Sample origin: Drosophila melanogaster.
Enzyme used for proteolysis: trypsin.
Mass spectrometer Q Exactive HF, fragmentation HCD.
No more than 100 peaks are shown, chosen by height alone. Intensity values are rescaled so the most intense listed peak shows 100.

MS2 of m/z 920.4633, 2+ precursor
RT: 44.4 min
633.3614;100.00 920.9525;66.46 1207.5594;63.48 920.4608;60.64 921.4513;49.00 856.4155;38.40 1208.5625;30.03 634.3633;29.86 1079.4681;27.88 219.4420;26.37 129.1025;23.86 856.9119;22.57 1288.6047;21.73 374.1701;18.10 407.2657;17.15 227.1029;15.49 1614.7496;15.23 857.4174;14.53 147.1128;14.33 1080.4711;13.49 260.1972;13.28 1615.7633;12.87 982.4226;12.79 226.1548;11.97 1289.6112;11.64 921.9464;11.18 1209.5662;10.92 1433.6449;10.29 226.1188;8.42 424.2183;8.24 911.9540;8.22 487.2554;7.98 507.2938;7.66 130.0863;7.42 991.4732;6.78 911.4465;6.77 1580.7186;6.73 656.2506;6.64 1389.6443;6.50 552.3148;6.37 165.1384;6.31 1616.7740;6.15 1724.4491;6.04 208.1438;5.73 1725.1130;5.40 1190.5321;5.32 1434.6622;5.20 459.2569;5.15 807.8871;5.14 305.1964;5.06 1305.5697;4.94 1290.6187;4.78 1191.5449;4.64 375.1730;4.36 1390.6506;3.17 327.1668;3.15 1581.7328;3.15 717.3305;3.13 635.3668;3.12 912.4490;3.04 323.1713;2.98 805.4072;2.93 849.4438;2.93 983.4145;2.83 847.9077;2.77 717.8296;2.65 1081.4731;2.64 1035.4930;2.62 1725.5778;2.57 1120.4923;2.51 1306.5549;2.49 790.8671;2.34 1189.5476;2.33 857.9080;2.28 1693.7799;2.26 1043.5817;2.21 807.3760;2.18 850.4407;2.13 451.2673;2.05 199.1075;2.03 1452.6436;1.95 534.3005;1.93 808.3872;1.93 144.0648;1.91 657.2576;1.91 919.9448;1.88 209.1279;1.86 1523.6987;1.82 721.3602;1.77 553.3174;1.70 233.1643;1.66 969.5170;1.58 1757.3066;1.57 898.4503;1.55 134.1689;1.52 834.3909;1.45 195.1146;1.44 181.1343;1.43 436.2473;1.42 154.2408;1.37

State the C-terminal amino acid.
Lysine (K)

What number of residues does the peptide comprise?
Peptide length = 17 residues.

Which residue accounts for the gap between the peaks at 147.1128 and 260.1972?
Gap of 113.0844 observed, consistent with residue mass 113.0841 for leucine or isoleucine (L/I).

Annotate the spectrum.
| m/z | ion |
|---|---|
| 129.10 | y1-H2O |
| 130.09 | y1-NH3 |
| 147.11 | y1 |
| 195.11 | int PP |
| 199.11 | int TP |
| 208.14 | b2-H2O |
| 209.13 | b2-NH3 |
| 226.12 | int PQ |
| 226.15 | b2 |
| 227.10 | int PE |
| 260.20 | y2 |
| 305.20 | b3-H2O |
| 323.17 | int PPQ |
| 327.17 | int PQT |
| 374.17 | int PEF |
| 375.17 | int PEF 13C |
| 407.27 | y3 |
| 424.22 | int PPQT |
| 451.27 | b4 |
| 487.26 | int PEFI |
| 534.30 | b5-H2O |
| 552.31 | b5 |
| 553.32 | b5 13C |
| 633.36 | y5 |
| 634.36 | y5 13C |
| 635.37 | y5 13C2 |
| 717.33 | b14^2 |
| 717.83 | b14^2 13C |
| 790.87 | b15^2 |
| 805.41 | y7 |
| 807.89 | y15^2 |
| 808.39 | y15^2 13C |
| 847.91 | y16-NH3^2 |
| 849.44 | b8 |
| 850.44 | b8 13C |
| 856.42 | y16^2 |
| 856.91 | y16^2 13C |
| 857.42 | y16^2 13C2 |
| 911.45 | precursor-H2O^2 |
| 911.95 | precursor-H2O^2 13C |
| 912.45 | precursor-H2O^2 13C2 |
| 920.46 | precursor^2 |
| 991.47 | y9 |
| 1189.55 | b12-H2O |
| 1190.53 | b12-NH3 |
| 1191.54 | b12-NH3 13C |
| 1207.56 | b12 |
| 1208.56 | b12 13C |
| 1209.57 | b12 13C2 |
| 1288.60 | y12 |
| 1289.61 | y12 13C |
| 1290.62 | y12 13C2 |
| 1389.64 | y13 |
| 1390.65 | y13 13C |
| 1433.64 | b14 |
| 1580.72 | b15 |
| 1581.73 | b15 13C |
| 1614.75 | y15 |
| 1615.76 | y15 13C |
| 1616.77 | y15 13C2 |

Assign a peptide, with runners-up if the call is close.
KPPQTPAEGEGDPEFIK
Conf.: confident

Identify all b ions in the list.
b2, b4, b5, b8, b12, b14 and b15.

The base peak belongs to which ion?
The m/z 633.3614 peak is y5, meaning the last 5 residues (PEFIK), charge 1+.

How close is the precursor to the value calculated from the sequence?
With a calculated m/z of 920.4598, the error comes to +3.8 ppm.